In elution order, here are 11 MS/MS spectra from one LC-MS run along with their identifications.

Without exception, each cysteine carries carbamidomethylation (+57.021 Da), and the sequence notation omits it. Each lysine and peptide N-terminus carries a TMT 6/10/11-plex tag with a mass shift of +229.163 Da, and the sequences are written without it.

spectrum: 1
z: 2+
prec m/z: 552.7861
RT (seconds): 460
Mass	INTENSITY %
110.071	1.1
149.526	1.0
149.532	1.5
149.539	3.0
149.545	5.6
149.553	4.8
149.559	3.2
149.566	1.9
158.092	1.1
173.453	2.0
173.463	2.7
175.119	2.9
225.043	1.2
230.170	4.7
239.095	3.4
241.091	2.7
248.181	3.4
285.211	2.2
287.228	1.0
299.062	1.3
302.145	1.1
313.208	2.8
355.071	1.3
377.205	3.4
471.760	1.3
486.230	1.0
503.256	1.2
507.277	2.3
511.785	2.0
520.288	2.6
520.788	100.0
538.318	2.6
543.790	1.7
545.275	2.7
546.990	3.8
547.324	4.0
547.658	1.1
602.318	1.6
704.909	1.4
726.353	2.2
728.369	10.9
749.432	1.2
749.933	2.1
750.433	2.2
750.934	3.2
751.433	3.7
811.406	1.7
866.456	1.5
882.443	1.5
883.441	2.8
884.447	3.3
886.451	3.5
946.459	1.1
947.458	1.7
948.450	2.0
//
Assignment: M[+15.9949]PQPSSGR
Reliability: 90%
PTMs: oxidation on M1 | Molecular formula: C42[13C]4H78N13[15N]O15S | Precursor error: -1.8 ppm | From protein: NADH dehydrogenase [ubiquinone] flavoprotein 3, mitochondrial (NDUFV3, P56181) | Position in protein: 96-103
Matched peaks: y1-NH3+ at 158.09; y1+ at 175.12; cleaved tag at 230.17; y3-NH3+ at 302.15; b1+ at 377.21; y5-NH3+ at 486.23; y5+ at 503.26; parent-CH4SO++ at 520.79; b3-CH4SO+ at 538.32; b3+ at 602.32; y7+ at 728.37; b7-CH4SO+ at 866.46

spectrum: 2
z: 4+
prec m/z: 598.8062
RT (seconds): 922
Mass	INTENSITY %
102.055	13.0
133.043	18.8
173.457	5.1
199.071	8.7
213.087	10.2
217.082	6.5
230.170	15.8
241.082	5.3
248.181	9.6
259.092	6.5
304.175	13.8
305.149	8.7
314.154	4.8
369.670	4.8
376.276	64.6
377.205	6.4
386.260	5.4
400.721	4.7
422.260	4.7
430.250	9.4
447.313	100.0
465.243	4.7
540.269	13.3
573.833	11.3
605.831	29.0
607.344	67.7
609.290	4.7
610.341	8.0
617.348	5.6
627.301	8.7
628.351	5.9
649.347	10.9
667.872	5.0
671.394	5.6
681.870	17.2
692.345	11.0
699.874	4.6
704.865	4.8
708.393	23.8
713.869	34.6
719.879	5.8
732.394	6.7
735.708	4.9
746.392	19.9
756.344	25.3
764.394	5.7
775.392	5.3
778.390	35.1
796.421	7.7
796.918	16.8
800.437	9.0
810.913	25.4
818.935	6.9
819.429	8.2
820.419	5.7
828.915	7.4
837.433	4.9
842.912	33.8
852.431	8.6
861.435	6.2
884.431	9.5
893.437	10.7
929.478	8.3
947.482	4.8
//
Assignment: M[+15.9949]YSEPKSEEETCAK
Reliability: 99%
PTMs: oxidation on M1 | Molecular formula: C93[13C]12H169N20[15N]3O35S2 | Precursor error: +2.1 ppm | From protein: A-kinase anchor protein 3 (AKAP3, O75969) | Position in protein: 434-447
Matched peaks: immonium E at 102.06; immonium C(cam) at 133.04; int(SE-H2O) at 199.07; int(SE) at 217.08; cleaved tag at 230.17; int(EE-H2O) at 241.08; int(EE) at 259.09; y3++ at 304.18; y1+ at 376.28; b1+ at 377.21; y2+ at 447.31; b2+ at 540.27; b6++ at 605.83; y3+ at 607.34; b3-H2O+ at 609.29; b3+ at 627.30; b7++ at 649.35; int(SEPK) at 671.39; b4-CH4SO+ at 692.35; b8-H2O++ at 704.87; y4+ at 708.39; b8++ at 713.87; b4+ at 756.34; b9++ at 778.39; int(PKSEE) at 800.44; y10++ at 818.94; y5-H2O+ at 819.43; y5+ at 837.43; b10++ at 842.91; b11-H2O++ at 884.43; b11++ at 893.44; int(PKSEEE) at 929.48

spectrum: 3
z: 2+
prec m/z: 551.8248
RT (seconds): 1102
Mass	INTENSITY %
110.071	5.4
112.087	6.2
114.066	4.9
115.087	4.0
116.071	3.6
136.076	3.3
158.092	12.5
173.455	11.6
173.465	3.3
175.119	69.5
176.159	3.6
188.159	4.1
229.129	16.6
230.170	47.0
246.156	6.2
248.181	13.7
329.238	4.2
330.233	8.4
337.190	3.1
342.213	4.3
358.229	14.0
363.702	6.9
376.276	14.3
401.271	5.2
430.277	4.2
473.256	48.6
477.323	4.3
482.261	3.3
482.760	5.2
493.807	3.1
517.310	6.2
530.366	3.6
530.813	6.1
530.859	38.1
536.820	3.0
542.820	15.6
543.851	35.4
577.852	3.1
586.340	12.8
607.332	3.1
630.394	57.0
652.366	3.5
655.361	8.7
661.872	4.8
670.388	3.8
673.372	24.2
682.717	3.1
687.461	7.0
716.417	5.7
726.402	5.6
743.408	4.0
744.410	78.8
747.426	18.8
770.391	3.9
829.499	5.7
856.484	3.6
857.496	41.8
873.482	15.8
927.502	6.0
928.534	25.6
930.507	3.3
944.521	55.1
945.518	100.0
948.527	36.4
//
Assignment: QDLSAIAR
Reliability: 99%
PTMs: only the fixed ones | Molecular formula: C44[13C]4H84N13[15N]O15 | Precursor error: +0.5 ppm | From protein: COP9 signalosome complex subunit 7a (COPS7A, Q9UBW8) | Position in protein: 165-172
Matched peaks: immonium R-NH3 at 112.09; y1-NH3+ at 158.09; y1+ at 175.12; y2-NH3+ at 229.13; cleaved tag at 230.17; y2+ at 246.16; a1+ at 330.23; y3-NH3+ at 342.21; b1+ at 358.23; y4+ at 430.28; b2+ at 473.26; y5+ at 517.31; parent-H2O++ at 542.82; b3+ at 586.34; y6+ at 630.39; b4-H2O+ at 655.36; b4+ at 673.37; a5+ at 716.42; b5-H2O+ at 726.40; b5+ at 744.41; a6+ at 829.50; b6+ at 857.50; b7+ at 928.53

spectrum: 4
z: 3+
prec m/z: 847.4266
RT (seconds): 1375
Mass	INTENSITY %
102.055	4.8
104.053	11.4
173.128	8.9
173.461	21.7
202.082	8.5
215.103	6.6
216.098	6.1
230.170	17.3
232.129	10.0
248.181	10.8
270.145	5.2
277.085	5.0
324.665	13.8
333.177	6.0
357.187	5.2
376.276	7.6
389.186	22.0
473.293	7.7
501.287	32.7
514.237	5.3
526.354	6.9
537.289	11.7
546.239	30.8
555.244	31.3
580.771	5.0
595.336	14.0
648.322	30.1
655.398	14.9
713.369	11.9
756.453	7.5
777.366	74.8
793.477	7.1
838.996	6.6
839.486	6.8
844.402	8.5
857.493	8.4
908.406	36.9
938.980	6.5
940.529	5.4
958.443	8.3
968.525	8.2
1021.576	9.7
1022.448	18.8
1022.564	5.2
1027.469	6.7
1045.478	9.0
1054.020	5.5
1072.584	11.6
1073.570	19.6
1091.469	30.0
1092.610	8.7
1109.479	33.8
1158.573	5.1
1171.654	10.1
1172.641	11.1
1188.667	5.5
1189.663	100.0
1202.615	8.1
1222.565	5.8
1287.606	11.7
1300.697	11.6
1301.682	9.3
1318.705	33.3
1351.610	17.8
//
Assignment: DGVM[+15.9949]EMNSIEPAKETTTNV
Reliability: 99%
PTMs: oxidation on M4 | Molecular formula: C100[13C]8H180N24[15N]2O39S2 | Precursor error: +1.1 ppm | From protein: Solute carrier family 2, facilitated glucose transporter member 3 (SLC2A3, P11169) | Position in protein: 478-496
Matched peaks: immonium E at 102.06; immonium M at 104.05; int(NS) at 202.08; y2-NH3+ at 215.10; int(TN) at 216.10; cleaved tag at 230.17; y2+ at 232.13; int(M[+15.9949]E) at 277.09; y3+ at 333.18; a3+ at 473.29; b3+ at 501.29; int(PAK) at 526.35; y9++ at 595.34; b4+ at 648.32; int(EPAK) at 655.40; b5-CH4SO+ at 713.37; b5+ at 777.37; b6-CH4SO+ at 844.40; int(PAKETT) at 857.49; b6+ at 908.41; b13++ at 938.98; y7+ at 1021.58; b7+ at 1022.45; b8-CH4SO+ at 1045.48; b15++ at 1054.02; b8-H2O+ at 1091.47; y8+ at 1092.61; b8+ at 1109.48; b9-CH4SO+ at 1158.57; y9-H2O+ at 1171.65; y9-NH3+ at 1172.64; y9+ at 1189.66; b9+ at 1222.57; b10-CH4SO+ at 1287.61; y10-H2O+ at 1300.70; y10-NH3+ at 1301.68; y10+ at 1318.71; b10+ at 1351.61

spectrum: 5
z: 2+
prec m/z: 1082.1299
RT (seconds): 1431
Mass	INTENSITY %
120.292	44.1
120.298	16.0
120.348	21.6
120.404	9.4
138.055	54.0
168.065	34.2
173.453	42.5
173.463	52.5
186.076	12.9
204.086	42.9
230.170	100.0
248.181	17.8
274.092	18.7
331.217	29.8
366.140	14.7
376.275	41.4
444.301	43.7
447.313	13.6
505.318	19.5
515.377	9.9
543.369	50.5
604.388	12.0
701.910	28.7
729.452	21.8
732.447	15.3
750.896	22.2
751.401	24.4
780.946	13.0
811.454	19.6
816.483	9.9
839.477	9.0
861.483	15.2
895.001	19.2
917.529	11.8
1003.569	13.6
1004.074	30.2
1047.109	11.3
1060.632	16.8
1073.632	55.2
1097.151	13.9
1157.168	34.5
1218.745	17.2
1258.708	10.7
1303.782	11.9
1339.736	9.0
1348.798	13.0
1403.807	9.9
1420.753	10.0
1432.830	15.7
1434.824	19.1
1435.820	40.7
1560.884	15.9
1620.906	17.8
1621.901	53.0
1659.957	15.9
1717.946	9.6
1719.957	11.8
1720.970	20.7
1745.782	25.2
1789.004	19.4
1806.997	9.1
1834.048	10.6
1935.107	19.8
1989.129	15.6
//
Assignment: TLVWSEKEQVEK
Reliability: 90%
PTMs: only the fixed ones | Molecular formula: C90[13C]12H166N19[15N]3O28 | Precursor error: -4.8 ppm | From protein: Leukotriene A-4 hydrolase (LTA4H, P09960) | Position in protein: 219-230
Matched peaks: cleaved tag at 230.17; b1+ at 331.22; y1+ at 376.28; b2+ at 444.30; y2+ at 505.32; a3+ at 515.38; b3+ at 543.37; y3+ at 604.39; b4+ at 729.45; y4+ at 732.45; b5+ at 816.48; y5+ at 861.48; parent-NH3++ at 1073.63; y6+ at 1218.75; y8+ at 1434.82; y9+ at 1620.91; y10+ at 1719.96; y10+ 13C at 1720.97

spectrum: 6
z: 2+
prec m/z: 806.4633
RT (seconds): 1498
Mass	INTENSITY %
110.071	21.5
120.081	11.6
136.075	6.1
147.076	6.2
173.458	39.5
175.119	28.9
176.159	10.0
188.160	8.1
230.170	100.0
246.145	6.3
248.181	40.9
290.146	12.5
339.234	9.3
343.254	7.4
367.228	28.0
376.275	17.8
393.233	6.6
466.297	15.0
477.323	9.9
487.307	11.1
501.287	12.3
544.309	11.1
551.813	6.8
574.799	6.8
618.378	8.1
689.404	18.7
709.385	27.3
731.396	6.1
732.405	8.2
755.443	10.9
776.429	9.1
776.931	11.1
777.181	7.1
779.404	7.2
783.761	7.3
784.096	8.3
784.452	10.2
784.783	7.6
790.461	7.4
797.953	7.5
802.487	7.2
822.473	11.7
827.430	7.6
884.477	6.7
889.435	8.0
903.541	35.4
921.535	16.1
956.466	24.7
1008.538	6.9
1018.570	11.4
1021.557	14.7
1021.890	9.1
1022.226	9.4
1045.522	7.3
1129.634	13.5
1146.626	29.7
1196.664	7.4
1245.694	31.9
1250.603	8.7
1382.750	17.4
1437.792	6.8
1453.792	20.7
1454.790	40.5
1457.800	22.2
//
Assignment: HVQDIVFQLQR
Reliability: 99%
PTMs: only the fixed ones | Molecular formula: C70[13C]4H119N20[15N]O19 | Precursor error: +1.5 ppm | From protein: PRKCA-binding protein (PICK1, Q9NRD5) | Position in protein: 326-336
Matched peaks: immonium H at 110.07; immonium F at 120.08; y1+ at 175.12; cleaved tag at 230.17; a1+ at 339.23; b1+ at 367.23; b2+ at 466.30; b4+ at 709.39; y6+ at 790.46; parent-NH3++ at 797.95; b5+ at 822.47; y7+ at 903.54; b6+ at 921.54; y8+ at 1018.57; y9+ at 1146.63; b8+ at 1196.66; y10+ at 1245.69

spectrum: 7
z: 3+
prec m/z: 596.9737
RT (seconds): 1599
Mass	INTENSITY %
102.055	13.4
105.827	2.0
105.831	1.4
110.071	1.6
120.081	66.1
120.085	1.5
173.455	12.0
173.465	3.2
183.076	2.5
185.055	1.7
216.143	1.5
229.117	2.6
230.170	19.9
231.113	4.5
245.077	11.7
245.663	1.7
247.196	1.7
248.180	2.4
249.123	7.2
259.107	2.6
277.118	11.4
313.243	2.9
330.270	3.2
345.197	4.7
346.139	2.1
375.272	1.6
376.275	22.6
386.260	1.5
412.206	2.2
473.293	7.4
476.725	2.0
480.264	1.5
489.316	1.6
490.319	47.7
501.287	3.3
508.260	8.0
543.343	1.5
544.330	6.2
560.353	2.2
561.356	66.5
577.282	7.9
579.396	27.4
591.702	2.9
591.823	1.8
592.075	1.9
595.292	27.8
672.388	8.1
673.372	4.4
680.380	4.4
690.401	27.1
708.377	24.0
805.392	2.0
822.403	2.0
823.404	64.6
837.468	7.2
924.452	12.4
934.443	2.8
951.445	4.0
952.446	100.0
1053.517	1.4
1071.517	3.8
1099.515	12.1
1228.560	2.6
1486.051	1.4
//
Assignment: DYSLDEFEANK
Reliability: 99%
PTMs: only the fixed ones | Molecular formula: C74[13C]8H123N15[15N]2O27 | Precursor error: +0.5 ppm | From protein: Myoferlin (MYOF, Q9NZM1) | Position in protein: 1704-1714
Matched peaks: immonium E at 102.06; immonium F at 120.08; int(LD) at 229.12; cleaved tag at 230.17; int(DE) at 245.08; y2++ at 245.66; int(EF-CO) at 249.12; int(EF-H2O) at 259.11; int(EF) at 277.12; b1+ at 345.20; y1+ at 376.28; y2-NH3+ at 473.29; a2+ at 480.26; y2+ at 490.32; b2+ at 508.26; y3-H2O+ at 543.34; y3-NH3+ at 544.33; y3+ at 561.36; b3-H2O+ at 577.28; b3+ at 595.29; y4-H2O+ at 672.39; y4-NH3+ at 673.37; a4+ at 680.38; y4+ at 690.40; b4+ at 708.38; b5-H2O+ at 805.39; b5+ at 823.40; y5+ at 837.47; a6+ at 924.45; b6-H2O+ at 934.44; b6+ at 952.45; a7+ at 1071.52; b7+ at 1099.52; b8+ at 1228.56

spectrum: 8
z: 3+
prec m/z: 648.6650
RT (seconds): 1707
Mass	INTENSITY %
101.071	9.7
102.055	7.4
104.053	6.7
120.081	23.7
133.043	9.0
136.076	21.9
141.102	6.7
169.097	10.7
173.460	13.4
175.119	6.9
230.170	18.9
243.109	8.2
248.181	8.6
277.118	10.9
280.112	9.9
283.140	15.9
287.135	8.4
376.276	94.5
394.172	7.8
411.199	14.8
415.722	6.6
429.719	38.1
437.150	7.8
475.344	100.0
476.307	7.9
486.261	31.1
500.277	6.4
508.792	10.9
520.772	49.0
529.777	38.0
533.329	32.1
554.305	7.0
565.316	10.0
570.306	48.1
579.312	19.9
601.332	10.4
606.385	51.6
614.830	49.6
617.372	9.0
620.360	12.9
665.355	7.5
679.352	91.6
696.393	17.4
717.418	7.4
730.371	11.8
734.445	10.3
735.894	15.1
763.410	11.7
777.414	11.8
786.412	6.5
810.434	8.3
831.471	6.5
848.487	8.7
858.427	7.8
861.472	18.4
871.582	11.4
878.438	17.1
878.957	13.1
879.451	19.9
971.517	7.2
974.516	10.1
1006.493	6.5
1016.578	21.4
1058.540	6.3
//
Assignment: FVGYNQQDAQEFLR
Reliability: 90%
PTMs: only the fixed ones | Molecular formula: C85[13C]4H131N22[15N]O26 | Precursor error: -0.4 ppm | From protein: Ubiquitin carboxyl-terminal hydrolase 2 (USP2, O75604) | Position in protein: 350-363
Matched peaks: immonium Q at 101.07; immonium E at 102.06; immonium F at 120.08; immonium Y at 136.08; y1+ at 175.12; cleaved tag at 230.17; b2+ at 476.31; b3+ at 533.33; b4+ at 696.39; y6+ at 763.41; b5+ at 810.43; y7+ at 878.44; y8+ at 1006.49

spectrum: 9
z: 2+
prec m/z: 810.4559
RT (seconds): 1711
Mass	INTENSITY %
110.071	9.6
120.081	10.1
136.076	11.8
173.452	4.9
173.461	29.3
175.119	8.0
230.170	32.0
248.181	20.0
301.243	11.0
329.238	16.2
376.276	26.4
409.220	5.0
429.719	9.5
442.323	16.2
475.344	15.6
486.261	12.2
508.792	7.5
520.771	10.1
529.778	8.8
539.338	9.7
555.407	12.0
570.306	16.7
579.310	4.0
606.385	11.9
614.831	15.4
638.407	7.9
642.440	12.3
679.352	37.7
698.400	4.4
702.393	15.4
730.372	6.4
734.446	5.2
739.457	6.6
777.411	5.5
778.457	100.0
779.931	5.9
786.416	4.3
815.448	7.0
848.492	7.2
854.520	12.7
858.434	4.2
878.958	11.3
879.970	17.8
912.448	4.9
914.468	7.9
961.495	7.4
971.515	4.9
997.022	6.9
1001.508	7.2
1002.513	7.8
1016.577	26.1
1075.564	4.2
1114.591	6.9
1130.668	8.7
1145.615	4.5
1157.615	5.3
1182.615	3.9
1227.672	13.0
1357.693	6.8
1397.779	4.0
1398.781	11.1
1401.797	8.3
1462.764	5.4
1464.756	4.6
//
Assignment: VLLSPDYLPAM[+15.9949]R
Reliability: 90%
PTMs: oxidation on M11 | Molecular formula: C71[13C]4H123N16[15N]O20S | Precursor error: +1.0 ppm | From protein: E3 ubiquitin-protein ligase HUWE1 (HUWE1, Q7Z6Z7) | Position in protein: 633-644
Matched peaks: immonium Y at 136.08; y1+ at 175.12; cleaved tag at 230.17; a1+ at 301.24; b1+ at 329.24; b2+ at 442.32; b3+ at 555.41; b4+ at 642.44; y6-CH4SO+ at 702.39; parent-CH4SO++ at 778.46; b6+ at 854.52; y8-CH4SO+ at 914.47; y9-CH4SO+ at 1001.51; y9-CH4SO+ 13C at 1002.51; y10-CH4SO+ at 1114.59; b8+ at 1130.67; y11-CH4SO+ at 1227.67

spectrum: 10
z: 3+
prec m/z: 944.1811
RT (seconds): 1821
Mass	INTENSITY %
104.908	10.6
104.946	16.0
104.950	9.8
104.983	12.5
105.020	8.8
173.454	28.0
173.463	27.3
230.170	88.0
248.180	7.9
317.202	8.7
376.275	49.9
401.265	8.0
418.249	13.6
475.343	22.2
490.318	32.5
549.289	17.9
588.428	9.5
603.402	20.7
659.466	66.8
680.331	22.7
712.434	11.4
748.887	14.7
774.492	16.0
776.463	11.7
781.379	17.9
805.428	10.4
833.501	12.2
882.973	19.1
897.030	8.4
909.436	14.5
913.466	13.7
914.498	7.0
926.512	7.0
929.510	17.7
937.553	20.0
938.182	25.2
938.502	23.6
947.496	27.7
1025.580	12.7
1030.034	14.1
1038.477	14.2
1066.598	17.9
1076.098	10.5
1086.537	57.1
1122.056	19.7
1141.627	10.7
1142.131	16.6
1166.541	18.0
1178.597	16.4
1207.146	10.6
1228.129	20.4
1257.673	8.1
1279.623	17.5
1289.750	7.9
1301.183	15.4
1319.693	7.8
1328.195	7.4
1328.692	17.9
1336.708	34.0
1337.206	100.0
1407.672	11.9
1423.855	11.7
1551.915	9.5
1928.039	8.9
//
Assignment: STMMTQEQIQKEYDALVK
Reliability: 99%
PTMs: only the fixed ones | Molecular formula: C115[13C]12H211N26[15N]3O38S2 | Precursor error: -0.4 ppm | From protein: Unconventional myosin-VI (MYO6, Q9UM54) | Position in protein: 887-904
Matched peaks: cleaved tag at 230.17; b1+ at 317.20; y1+ at 376.28; b2+ at 418.25; y2+ at 475.34; b3+ at 549.29; y3+ at 588.43; y4+ at 659.47; b4+ at 680.33; y8++ at 712.43; y5+ at 774.49; y9++ at 776.46; b5+ at 781.38; b11++ at 882.97; y11++ at 897.03; b6+ at 909.44; y6+ at 937.55; parent-H2O+++ at 938.18; parent-NH3+++ at 938.50; b12++ at 947.50; y13++ at 1025.58; b7+ at 1038.48; y7+ at 1066.60; y14++ at 1076.10; b14++ at 1086.54; b15++ at 1122.06; y15++ at 1141.63; y15++ 13C at 1142.13; b8+ at 1166.54; b16++ at 1178.60; y16++ at 1207.15; b17++ at 1228.13; y17++ at 1257.67; b9+ at 1279.62; b10+ at 1407.67; y8+ at 1423.86; y9+ at 1551.92

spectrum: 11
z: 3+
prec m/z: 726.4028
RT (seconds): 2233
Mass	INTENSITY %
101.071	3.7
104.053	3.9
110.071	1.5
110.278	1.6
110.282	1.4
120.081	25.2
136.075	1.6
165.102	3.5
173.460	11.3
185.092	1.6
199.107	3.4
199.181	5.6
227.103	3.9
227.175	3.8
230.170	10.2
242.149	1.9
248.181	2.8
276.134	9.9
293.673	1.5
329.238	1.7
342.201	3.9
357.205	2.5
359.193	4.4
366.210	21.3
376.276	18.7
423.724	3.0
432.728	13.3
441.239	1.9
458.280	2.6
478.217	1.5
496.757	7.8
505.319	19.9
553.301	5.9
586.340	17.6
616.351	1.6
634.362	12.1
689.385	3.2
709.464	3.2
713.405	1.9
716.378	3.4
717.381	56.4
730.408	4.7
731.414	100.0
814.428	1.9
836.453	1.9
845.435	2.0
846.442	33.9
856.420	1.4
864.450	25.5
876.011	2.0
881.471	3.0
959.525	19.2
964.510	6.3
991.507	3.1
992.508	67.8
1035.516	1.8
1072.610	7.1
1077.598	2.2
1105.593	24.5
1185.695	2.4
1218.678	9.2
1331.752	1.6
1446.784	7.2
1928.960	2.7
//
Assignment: VEQMFQILLDPEEK
Reliability: 99%
PTMs: only the fixed ones | Molecular formula: C93[13C]8H163N19[15N]2O29S | Precursor error: +0.5 ppm | From protein: Protein unc-45 homolog A (UNC45A, Q9H3U1) | Position in protein: 153-166
Matched peaks: immonium Q at 101.07; immonium M at 104.05; immonium F at 120.08; int(PE-CO) at 199.11; int(IL-CO) at 199.18; int(PE) at 227.10; int(IL) at 227.18; cleaved tag at 230.17; int(QI) at 242.15; int(FQ) at 276.13; b1+ at 329.24; int(LLD) at 342.20; y4-H2O++ at 357.21; y4++ at 366.21; y1+ at 376.28; y5++ at 423.72; b2+ at 458.28; y2+ at 505.32; b3+ at 586.34; y3-H2O+ at 616.35; y3+ at 634.36; a4+ at 689.39; y4-H2O+ at 713.41; b4+ at 717.38; y4+ at 731.41; a5+ at 836.45; y5+ at 846.44; b5+ at 864.45; y6+ at 959.53; a6+ at 964.51; b6+ at 992.51; y7+ at 1072.61; a7+ at 1077.60; b7+ at 1105.59; y8+ at 1185.70; b8+ at 1218.68; b9+ at 1331.75; b10+ at 1446.78

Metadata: Species sampled: Homo sapiens. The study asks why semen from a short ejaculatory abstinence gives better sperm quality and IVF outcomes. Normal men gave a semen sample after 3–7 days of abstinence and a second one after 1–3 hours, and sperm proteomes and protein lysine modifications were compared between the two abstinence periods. Recorded for this sample: material: sperm from semen; clinical group: normal. Digestion protease: trypsin. Spectra from Orbitrap Fusion, fragmentation method HCD.